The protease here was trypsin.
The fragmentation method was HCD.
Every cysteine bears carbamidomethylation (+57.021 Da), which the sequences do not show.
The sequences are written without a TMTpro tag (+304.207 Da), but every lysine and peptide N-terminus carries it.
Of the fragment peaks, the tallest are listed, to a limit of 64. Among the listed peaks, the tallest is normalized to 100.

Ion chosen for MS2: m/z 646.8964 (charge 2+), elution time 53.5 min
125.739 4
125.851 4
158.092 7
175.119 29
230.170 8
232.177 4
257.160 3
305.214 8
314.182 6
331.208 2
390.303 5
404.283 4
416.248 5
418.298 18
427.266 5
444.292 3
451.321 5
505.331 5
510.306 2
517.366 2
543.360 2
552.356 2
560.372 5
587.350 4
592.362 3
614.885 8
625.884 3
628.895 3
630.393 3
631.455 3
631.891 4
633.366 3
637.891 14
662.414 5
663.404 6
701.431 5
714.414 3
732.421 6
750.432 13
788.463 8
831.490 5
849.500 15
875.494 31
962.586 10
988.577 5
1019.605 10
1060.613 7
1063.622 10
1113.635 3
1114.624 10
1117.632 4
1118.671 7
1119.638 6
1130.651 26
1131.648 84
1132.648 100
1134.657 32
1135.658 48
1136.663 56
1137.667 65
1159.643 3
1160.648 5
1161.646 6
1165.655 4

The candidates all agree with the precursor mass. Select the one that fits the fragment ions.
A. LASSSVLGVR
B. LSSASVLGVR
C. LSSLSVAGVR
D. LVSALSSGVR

The answer is LSSASVLGVR, option B.

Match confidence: 99%
What each peak is: y1-NH3 158.092 | y1 175.119 | y2-NH3 257.160 | intact tag 305.214 | y3-NH3 314.182 | y3 331.208 | a1 390.303 | b1 418.298 | y4-NH3 427.266 | y4 444.292 | b2 505.331 | y5 543.360 | b3 592.362 | y6 630.393 | parent-H2O++ 637.891 | b4 663.404 | y7 701.431 | b5-H2O 732.421 | b5 750.432 | y8 788.463 | b6-H2O 831.490 | b6 849.500 | y9 875.494 | b7 962.586 | b8 1019.605 | b9 1118.671